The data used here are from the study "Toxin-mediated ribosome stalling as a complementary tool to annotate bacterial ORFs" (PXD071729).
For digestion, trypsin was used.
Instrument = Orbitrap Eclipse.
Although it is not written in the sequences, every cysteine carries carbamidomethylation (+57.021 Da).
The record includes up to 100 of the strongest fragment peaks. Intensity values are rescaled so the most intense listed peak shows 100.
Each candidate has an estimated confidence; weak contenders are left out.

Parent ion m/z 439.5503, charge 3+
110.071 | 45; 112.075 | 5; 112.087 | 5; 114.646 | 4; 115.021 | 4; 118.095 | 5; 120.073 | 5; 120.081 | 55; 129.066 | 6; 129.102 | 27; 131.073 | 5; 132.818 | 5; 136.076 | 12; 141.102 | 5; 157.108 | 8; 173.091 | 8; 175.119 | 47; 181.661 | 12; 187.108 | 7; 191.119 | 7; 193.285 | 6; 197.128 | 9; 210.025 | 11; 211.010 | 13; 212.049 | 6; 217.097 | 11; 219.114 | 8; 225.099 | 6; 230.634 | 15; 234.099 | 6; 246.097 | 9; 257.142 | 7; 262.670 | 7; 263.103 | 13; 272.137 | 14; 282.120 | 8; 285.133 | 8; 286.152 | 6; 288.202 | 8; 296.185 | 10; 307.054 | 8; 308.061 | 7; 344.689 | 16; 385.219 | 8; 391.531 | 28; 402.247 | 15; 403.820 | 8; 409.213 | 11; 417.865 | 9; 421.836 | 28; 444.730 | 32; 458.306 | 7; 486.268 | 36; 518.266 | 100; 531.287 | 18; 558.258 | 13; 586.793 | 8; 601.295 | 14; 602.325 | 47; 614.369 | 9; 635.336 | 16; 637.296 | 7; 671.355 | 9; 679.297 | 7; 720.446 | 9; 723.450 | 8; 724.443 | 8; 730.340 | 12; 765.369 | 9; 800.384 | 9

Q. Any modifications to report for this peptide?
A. No, there is none to report.

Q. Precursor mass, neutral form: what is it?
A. Result 1315.629 Da; calc: (m/z − 1.00728) × 3.

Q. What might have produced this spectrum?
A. GSHFAELDRER - 0.99

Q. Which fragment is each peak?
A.
  175.119 y1+
  230.634 y3++
  344.689 y5++
  409.213 y6++
  444.730 y7++
  518.266 y8++
  586.793 y9++
  391.531 y9+++
  282.120 b3+
  157.108 y1-H2O+
  286.152 y2-H2O+
  558.258 y4-NH3+
  671.355 y5-NH3+
  800.384 y6-NH3+
  385.219 int LDR
  110.071 immonium H
  112.087 immonium R-NH3
  120.081 immonium F